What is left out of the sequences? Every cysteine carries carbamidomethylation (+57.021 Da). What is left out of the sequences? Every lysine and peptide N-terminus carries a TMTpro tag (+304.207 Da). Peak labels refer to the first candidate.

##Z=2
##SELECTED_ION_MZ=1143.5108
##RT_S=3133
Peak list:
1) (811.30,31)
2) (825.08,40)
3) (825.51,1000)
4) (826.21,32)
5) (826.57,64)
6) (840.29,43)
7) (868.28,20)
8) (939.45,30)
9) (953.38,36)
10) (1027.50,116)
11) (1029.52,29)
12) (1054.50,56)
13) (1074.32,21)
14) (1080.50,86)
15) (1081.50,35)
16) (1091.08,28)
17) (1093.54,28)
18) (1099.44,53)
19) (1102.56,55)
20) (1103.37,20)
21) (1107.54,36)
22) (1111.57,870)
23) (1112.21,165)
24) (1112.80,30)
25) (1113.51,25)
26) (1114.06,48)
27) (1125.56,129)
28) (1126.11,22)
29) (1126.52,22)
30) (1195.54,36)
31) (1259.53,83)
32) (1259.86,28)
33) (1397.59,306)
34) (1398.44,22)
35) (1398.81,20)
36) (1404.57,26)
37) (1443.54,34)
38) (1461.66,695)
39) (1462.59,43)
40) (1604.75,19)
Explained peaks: [(825.51, "y(9)"), (1027.50, "y(11)"), (1404.57, "y(14)"), (1604.75, "y(16)"), (811.30, "b(4)"), (1029.52, "b(6)"), (1259.53, "b(8)"), (1461.66, "b(10)"), (1125.56, "y(12)-17"), (1443.54, "b(10)-18"), (1462.59, "b(10) iso1")]
Call: TM(ox)EEAFDDSDPGPAGEAAR
Assignment confidence: strong
Elemental formula: C88[13C]7H145N23[15N]2O38S; Calculated monoisotopic mass: 2285.0079 Da; Protein's organism: Streptomyces formicae; Order not shown by the fragments: T1-E3, S9-D10, P11-R19

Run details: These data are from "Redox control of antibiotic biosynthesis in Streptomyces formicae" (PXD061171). Species sampled: Streptomyces formicae. Recorded for this sample: material: whole-cell biomass; medium: SFM agar; time: 5 days growth. Protease: trypsin. Acquisition details: instrument Orbitrap Eclipse, fragmentation CID. Low-resolution MS/MS; allow 0.5 m/z on fragment masses.